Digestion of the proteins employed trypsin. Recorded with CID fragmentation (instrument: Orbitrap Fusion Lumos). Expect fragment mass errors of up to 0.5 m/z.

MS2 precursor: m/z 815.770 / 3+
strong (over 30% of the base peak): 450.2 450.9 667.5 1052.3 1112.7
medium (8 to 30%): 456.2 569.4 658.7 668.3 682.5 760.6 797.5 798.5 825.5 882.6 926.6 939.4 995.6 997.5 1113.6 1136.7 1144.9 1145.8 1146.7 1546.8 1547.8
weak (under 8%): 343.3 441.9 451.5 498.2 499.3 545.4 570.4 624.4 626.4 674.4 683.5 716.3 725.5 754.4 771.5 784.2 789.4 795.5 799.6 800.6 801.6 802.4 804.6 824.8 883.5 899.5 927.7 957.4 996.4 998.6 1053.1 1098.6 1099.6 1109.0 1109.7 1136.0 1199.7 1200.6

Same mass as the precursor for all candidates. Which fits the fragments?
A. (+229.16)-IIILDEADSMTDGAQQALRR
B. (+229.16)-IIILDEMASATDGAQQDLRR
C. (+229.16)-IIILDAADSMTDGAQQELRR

(A)

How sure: secure
Fragment ions:
y6: 771.5
y8: 899.5
y8++: 450.2
y12++: 667.5
y14++: 760.6
y15++: 824.8
y16++: 882.6
y17++: 939.4
y18++: 995.6
y19++: 1052.3
b1: 343.3
b3: 569.4
b4: 682.5
b5: 797.5
b6: 926.6
b8: 1112.7
b9: 1199.7
b12: 1546.8
y6-NH3: 754.4
y10-NH3: 1098.6
b7 or y9-NH3: 997.5
b4 isotope: 683.5
b5 isotope: 798.5
b6 isotope: 927.7
y10-NH3 isotope: 1099.6
b8 isotope: 1113.6
b9 isotope: 1200.6
b12 isotope: 1547.8